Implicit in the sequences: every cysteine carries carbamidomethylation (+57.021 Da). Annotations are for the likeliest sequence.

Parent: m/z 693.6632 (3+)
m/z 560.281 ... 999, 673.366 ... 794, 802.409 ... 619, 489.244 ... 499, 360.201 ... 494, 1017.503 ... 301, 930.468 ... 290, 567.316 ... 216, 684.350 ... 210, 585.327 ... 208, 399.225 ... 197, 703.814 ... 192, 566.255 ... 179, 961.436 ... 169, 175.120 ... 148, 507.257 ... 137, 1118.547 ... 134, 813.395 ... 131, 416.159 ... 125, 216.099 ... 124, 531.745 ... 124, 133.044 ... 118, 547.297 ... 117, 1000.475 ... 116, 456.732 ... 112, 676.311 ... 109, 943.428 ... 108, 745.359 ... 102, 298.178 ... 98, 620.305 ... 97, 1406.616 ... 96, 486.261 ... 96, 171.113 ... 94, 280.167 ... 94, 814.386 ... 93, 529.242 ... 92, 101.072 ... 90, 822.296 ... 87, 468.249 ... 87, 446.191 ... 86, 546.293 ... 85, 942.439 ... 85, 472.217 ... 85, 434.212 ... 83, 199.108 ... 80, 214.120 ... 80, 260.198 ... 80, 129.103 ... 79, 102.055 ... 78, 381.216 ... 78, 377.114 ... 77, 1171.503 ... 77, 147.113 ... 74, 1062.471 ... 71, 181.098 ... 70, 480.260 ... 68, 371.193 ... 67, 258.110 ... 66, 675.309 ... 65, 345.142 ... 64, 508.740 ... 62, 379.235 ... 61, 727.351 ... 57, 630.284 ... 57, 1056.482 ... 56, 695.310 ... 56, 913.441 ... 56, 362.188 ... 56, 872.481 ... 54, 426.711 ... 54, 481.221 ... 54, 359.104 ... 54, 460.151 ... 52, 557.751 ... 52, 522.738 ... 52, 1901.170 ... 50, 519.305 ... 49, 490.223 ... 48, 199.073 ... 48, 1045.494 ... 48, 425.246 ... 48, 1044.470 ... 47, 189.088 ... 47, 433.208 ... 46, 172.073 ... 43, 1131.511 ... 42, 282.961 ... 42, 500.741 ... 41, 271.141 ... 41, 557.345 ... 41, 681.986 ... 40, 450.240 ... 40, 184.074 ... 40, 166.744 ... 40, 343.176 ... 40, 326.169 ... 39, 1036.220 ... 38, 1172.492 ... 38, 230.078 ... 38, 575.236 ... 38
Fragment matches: 560.281 -> y5, 673.366 -> y6, 802.409 -> y7, 489.244 -> y4, 360.201 -> y3, 1017.503 -> y9, 930.468 -> y8, 567.316 -> b6-H2O, 585.327 -> b6, 399.225 -> b4, 961.436 -> b9, 175.120 -> y1, 1118.547 -> y10, 216.099 -> internal SQ, 133.044 -> imm C(cam), 1000.475 -> y9-NH3, 456.732 -> y8-H2O 2+, 943.428 -> b9-H2O, 745.359 -> b7, 298.178 -> b3, 1406.616 -> b13, 486.261 -> b5, 171.113 -> a2, 280.167 -> b3-H2O, 814.386 -> b8-H2O, 101.072 -> imm Q, 468.249 -> b5-H2O, 446.191 -> internal ETSQ, 472.217 -> y4-NH3, 199.108 -> b2, 102.055 -> imm E, 381.216 -> b4-H2O, 377.114 -> internal CSE, 181.098 -> b2-H2O, 371.193 -> internal QEL, 258.110 -> internal QE, 345.142 -> internal SQE, 727.351 -> b7-H2O, 913.441 -> y8-NH3, 359.104 -> internal CSE-H2O, 1044.470 -> b10-H2O, 189.088 -> internal TS, 1131.511 -> b11-H2O, 500.741 -> y9-NH3 2+, 343.176 -> y3-NH3
Best hit: PTVTSVCSETSQELAEGQR - high
Modifications: only the fixed ones; Chemical formula: C83H139N25O35S; Calculated monoisotopic mass: 2077.9586 Da; Precursor mass error: +4.4 ppm; Matched intensity: 66%; From protein: PDZ and LIM domain protein 5 (PDLIM5, Q96HC4); Protein positions: 207-225; Precursor neutral mass: 2077.968 Da; Order taken from the database: P1-T2, S8-E9, G17-Q18

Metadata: Biological source: Homo sapiens. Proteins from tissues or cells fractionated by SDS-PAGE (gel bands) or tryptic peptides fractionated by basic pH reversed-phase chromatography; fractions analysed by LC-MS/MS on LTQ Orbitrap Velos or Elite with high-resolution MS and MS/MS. Experimental condition: clinical group: histologically normal; time: adult; material: heart; extract: basic reversed-phase peptide fractionation; method: basic reversed-phase fractionation, LTQ Orbitrap Velos; fraction: 26. Fragmentation was done with HCD.